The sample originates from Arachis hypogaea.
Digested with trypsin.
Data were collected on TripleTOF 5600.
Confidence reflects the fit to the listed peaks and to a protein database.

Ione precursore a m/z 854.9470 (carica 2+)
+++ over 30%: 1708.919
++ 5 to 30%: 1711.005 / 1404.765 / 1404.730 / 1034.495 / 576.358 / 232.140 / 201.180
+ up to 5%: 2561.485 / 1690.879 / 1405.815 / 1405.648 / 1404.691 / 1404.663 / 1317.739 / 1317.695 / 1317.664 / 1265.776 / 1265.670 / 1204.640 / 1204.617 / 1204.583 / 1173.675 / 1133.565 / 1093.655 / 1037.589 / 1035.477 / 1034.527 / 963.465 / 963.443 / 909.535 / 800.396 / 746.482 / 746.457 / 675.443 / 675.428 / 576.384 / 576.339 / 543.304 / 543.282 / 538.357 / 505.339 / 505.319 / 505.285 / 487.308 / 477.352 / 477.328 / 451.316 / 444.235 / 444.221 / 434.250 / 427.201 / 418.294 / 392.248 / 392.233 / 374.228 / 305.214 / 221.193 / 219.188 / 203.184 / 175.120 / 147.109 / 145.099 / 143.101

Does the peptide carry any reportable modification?
Yes. Modification list: an iTRAQ 8-plex tag on the N-terminus.

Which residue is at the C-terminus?
It is arginine (R).

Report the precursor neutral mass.
Applying (m/z − 1.00728) × 2 yields 1707.879 Da.

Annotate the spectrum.
175.120 is y1, 232.140 is y2, 444.221 is y4, 543.282 is y5, 800.396 is y7, 963.443 is y8, 1034.495 is y9, 1133.565 is y10, 1204.583 is y11, 1317.664 is y12, 392.248 is b1, 505.319 is b2, 576.358 is b3, 675.428 is b4, 746.482 is b5, 909.535 is b6, 1037.589 is b7, 427.201 is y4-NH3, 477.328 is a2, 1708.919 is parent, 305.214 is intact tag

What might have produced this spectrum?
[+304.2054]-SLAVAYQEVPDGR
Conf.: secure, 99%

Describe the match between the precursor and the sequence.
theoretical_mz=854.9622; error=-17.8 ppm.